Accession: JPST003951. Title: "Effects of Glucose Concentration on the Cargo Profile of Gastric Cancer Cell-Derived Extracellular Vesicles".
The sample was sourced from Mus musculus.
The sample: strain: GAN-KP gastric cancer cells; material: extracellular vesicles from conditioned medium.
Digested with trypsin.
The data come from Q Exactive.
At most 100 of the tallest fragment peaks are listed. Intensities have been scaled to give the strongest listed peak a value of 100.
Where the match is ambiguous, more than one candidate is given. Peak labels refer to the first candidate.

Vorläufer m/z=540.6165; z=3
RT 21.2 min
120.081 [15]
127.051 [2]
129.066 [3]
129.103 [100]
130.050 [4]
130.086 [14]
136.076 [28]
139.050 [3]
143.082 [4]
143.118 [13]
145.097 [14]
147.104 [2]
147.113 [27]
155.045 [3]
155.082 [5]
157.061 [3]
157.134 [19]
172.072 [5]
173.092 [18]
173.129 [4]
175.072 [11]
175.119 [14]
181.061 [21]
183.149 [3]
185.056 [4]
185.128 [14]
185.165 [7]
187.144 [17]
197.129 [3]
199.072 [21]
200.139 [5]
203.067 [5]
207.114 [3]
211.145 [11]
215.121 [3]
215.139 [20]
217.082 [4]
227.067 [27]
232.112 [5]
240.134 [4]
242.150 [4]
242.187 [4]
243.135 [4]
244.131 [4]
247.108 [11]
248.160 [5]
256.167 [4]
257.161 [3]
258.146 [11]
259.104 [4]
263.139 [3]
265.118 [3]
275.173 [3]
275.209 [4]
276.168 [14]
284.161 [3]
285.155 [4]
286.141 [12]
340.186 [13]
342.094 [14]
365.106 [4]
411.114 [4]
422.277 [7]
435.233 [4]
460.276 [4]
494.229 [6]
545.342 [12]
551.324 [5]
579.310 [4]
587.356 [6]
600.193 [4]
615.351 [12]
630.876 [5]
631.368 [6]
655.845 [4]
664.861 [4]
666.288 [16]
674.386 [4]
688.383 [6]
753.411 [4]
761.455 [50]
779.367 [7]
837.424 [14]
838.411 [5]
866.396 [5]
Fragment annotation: 147.113 y1 +K; 275.209 y2 +K; 422.277 y3 +F; 551.324 y4 +E; 276.168 y4^2; 761.455 y6 +PL; 587.356 y10^2; 630.876 y11^2 +S; 688.383 y12^2 +D; 129.103 y1-H2O; 130.086 y1-NH3; 227.067 b2-H2O; 342.094 b3-H2O; 600.193 b6-H2O; 217.082 a2; 259.104 internal SGN; 285.155 internal GNL; 340.186 internal PLE; 615.351 internal PLEFK; 120.081 F immonium
Possible identities:
1) EDDSGNLKPLEFKK	0.99
Monoisotopic mass: 1618.8203 Da
Precursor error: +4.6 ppm
Cleavages seen: 8 of 13
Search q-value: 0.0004
Residues whose order the peaks leave open: E1-D2, G5-K8, P9-L10